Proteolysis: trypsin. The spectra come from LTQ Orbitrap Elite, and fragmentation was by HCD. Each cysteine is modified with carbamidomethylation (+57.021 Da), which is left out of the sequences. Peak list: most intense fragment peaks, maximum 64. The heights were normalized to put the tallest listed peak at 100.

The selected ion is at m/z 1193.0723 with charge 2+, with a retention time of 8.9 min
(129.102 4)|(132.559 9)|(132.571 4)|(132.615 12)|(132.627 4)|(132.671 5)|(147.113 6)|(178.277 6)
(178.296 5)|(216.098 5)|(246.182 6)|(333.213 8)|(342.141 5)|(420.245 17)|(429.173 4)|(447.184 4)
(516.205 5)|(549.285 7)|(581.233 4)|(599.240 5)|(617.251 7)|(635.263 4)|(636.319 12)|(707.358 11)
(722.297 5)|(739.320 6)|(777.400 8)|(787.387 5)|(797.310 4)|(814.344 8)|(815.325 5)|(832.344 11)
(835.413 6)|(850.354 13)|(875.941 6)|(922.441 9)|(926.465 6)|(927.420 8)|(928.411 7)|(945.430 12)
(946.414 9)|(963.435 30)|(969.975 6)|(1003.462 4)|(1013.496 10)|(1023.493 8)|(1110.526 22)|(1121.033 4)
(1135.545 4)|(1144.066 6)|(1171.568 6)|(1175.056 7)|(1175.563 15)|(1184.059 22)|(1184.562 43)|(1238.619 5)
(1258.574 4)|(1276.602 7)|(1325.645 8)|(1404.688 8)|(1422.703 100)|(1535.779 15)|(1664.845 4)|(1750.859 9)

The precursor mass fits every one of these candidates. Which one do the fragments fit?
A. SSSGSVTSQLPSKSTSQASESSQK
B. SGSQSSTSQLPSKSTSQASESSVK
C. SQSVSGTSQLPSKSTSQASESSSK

Select B (SGSQSSTSQLPSKSTSQASESSVK). Tally of matched b and y ions: 1 for A, 26 for B and 2 for C.

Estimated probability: 99%
Ion assignments: 129.102 y(1)-H2O; 147.113 y(1); 216.098 internal SQ; 246.182 y(2); 333.213 y(3); 342.141 b(4)-H2O; 420.245 y(4); 429.173 b(5)-H2O; 447.184 b(5); 516.205 b(6)-H2O; 549.285 y(5); 617.251 b(7)-H2O; 635.263 b(7); 636.319 y(6); 707.358 y(7); 722.297 b(8); 832.344 b(9)-H2O; 835.413 y(8); 850.354 b(9); 875.941 y(17)++; 922.441 y(9); 926.465 y(18)++; 945.430 b(10)-H2O; 946.414 b(10)-NH3; 963.435 b(10); 969.975 y(19)++; 1013.496 y(20)++; 1023.493 y(10); 1110.526 y(11); 1121.033 y(22)++; 1184.059 precursor-H2O++; 1184.562 precursor-NH3++; 1238.619 y(12); 1258.574 b(13)-NH3; 1325.645 y(13); 1404.688 y(14)-H2O; 1422.703 y(14); 1535.779 y(15); 1750.859 y(17)